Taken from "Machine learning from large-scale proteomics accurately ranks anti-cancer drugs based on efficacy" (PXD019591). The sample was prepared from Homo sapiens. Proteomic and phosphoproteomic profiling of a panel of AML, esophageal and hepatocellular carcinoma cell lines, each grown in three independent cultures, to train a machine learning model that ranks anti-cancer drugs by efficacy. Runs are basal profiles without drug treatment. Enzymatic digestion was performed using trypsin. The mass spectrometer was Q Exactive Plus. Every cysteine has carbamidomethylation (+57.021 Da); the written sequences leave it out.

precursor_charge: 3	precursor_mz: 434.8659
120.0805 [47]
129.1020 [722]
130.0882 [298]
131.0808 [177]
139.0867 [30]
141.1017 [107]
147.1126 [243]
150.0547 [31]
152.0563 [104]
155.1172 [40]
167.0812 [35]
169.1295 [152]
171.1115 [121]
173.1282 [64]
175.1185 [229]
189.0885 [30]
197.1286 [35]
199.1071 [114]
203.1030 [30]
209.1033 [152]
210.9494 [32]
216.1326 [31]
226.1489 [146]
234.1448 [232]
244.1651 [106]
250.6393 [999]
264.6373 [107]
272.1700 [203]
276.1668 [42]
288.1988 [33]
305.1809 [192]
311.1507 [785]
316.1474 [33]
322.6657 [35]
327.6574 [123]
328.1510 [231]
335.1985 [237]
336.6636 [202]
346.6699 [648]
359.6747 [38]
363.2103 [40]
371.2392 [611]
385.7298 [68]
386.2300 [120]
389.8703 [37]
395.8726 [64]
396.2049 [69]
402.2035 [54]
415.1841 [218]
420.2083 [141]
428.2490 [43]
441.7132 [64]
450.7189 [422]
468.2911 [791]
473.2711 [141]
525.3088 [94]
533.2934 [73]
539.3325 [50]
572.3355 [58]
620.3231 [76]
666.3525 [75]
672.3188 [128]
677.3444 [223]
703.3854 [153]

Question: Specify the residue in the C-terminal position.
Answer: Lysine, K.

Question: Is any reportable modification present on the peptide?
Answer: Yes. Modification entry: phosphorylation on S4.

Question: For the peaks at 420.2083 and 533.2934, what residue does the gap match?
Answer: Difference 113.0851, in line with leucine or isoleucine (L/I) (residue mass 113.0841).

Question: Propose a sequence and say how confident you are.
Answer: HAHS(ph)LGSLDASK (prob. 99%)

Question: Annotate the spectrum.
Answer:
y1 +K	147.1126
y2 +S	234.1448
y3 +A	305.1809
y4 +D	420.2083
y5 +L	533.2934
y6 +S	620.3231
y7 +G	677.3444
b2 +HA	209.1033
y1-H2O	129.1020
y1-NH3	130.0882
y2-H2O	216.1326
b3-H2O	328.1510
b4-H3PO4	415.1841
b5-H3PO4 2+	264.6373
b7-H3PO4	672.3188
b7-H3PO4 2+	336.6636
b9-H3PO4 2+	450.7189
precursor-H3PO4 3+	402.2035
SLD internal	316.1474

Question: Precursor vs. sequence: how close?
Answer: The error is -0.5 ppm, given a calculated m/z of 434.8661.